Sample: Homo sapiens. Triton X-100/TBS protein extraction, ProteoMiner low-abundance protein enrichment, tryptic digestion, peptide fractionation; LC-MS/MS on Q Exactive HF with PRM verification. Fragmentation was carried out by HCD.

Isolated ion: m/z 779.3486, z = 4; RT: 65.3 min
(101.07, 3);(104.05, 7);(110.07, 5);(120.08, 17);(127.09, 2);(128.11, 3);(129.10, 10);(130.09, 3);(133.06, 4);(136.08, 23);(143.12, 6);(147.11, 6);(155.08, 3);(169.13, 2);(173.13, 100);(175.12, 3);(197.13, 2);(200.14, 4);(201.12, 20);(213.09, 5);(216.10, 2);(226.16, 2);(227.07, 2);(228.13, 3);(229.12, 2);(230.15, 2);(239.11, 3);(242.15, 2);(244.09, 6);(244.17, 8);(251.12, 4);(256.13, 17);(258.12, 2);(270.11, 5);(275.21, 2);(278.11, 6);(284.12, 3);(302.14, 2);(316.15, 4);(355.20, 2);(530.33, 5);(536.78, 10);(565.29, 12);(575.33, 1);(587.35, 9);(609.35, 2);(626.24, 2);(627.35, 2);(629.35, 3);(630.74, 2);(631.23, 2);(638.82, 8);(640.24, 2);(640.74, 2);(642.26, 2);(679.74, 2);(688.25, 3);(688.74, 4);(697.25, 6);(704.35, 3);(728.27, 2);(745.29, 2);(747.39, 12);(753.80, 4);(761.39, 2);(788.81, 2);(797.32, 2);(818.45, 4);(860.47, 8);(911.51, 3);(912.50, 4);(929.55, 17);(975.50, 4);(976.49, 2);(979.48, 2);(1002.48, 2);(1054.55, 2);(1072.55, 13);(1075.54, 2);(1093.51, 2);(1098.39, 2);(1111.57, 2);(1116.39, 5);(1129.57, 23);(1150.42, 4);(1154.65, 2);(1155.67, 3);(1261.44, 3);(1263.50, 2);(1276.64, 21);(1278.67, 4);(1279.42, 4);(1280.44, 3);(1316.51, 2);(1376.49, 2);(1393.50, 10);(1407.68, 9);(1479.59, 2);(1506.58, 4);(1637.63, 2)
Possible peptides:
  SLDQTDMHGDSEYNIMFGPDIC[+57.0215]GPGTKK as its M+1 isotope (0.90)
Monoisotopic mass: 3112.3576 Da | Matched intensity: 70% | Protein: Calreticulin (CALR, P27797) | Position in protein: 116-143 | Organism: Homo sapiens | Precursor neutral mass: 3113.365 Da (M+1 peak)
Fragment ions: 101.07 Imm-Q | 104.05 Imm-M | 110.07 Imm-H | 120.08 Imm-F | 127.09 int(GP-CO) | 129.10 y_1-H2O | 130.09 y_1-NH3 | 136.08 Imm-Y | 147.11 y_1 | 155.08 int(GP) | 173.13 a_2 | 200.14 int(NI-CO) | 201.12 b_2 | 213.09 int(PD) | 216.10 int(DQ-CO) | 228.13 int(NI) | 229.12 int(LD) | 230.15 int(TK) | 244.09 int(DQ) | 256.13 int(PGT) | 270.11 int(GPD) | 275.21 y_2 | 278.11 int(YN) | 316.15 b_3 | 530.33 y_5 | 536.78 y_10++ | 565.29 y_11++ | 587.35 y_6 | 638.82 y_12++ | 704.35 y_13++ | 747.39 y_7 | 788.81 b_14-NH3++ | 797.32 b_14++ | 860.47 y_8 | 975.50 y_9 | 1054.55 y_10-H2O | 1072.55 y_10 | 1093.51 y_20++ | 1111.57 y_11-H2O | 1129.57 y_11 | 1276.64 y_12 | 1316.51 b_12 | 1407.68 y_13 | 1479.59 b_13